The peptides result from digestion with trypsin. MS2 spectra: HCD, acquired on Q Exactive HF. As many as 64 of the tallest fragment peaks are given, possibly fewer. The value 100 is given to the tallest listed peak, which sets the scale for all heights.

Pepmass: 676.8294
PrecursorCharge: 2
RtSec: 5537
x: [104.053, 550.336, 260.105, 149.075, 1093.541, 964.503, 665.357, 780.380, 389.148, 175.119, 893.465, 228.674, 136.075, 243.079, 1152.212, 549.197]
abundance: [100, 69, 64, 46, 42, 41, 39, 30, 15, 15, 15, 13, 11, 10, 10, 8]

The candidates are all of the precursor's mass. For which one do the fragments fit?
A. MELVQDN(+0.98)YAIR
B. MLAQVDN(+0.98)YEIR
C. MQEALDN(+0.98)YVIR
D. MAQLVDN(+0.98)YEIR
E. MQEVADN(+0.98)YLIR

Option C. Match counts for b and y ions: 1 for A, 1 for B, 9 for C, 1 for D and 5 for E.

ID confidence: 98%
Peaks accounted for: 175.12 y1, 550.34 y4, 665.36 y5, 780.38 y6, 893.47 y7, 964.50 y8, 1093.54 y9, 260.11 b2, 389.15 b3, 243.08 b2-NH3, 104.05 immonium M, 136.08 immonium Y